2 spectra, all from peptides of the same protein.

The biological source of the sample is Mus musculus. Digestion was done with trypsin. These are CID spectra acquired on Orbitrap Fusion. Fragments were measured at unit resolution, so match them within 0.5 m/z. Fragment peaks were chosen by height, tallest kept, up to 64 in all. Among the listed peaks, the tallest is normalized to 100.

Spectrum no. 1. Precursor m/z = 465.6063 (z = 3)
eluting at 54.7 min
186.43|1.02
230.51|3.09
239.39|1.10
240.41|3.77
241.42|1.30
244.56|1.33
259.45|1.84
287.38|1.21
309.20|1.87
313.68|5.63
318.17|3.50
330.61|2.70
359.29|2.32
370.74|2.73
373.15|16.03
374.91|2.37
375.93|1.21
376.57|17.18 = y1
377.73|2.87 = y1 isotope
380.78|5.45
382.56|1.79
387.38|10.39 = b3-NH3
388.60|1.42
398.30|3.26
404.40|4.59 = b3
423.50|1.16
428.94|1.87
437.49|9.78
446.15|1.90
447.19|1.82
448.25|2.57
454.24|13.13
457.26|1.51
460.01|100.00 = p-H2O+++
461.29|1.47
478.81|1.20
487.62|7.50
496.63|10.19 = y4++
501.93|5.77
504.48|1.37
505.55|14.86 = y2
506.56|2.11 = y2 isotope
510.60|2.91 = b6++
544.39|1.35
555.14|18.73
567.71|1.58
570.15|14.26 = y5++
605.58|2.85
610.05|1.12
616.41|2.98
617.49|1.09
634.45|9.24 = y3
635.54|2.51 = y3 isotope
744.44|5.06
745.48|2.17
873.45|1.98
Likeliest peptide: QQFK(tmt)EEK(tmt) (prob. 95%)

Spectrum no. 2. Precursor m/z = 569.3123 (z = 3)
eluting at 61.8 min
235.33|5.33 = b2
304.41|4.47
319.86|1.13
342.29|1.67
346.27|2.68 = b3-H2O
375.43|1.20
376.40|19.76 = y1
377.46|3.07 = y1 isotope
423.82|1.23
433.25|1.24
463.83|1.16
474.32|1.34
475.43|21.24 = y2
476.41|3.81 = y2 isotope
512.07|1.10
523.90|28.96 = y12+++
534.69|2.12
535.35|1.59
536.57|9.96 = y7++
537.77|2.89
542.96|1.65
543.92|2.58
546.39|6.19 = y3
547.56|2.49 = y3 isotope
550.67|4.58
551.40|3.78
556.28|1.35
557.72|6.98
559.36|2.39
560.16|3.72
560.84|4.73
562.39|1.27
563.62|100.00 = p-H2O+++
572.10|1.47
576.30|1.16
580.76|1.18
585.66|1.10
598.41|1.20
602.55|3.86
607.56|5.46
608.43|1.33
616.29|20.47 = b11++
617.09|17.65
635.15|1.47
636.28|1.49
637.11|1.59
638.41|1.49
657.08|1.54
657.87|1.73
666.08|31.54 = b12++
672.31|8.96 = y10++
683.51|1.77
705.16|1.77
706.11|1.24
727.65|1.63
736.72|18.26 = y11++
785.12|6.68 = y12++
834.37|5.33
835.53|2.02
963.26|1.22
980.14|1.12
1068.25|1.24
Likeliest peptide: HPEATVPQYHAVK(tmt) (prob. 99%)

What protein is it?
Integrin alpha-7 (Itga7, Q61738).

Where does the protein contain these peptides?
HPEATVPQYHAVK (1112-1124), QQFKEEK (1131-1137).

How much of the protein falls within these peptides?
2% of the sequence (20 out of 1179 residues).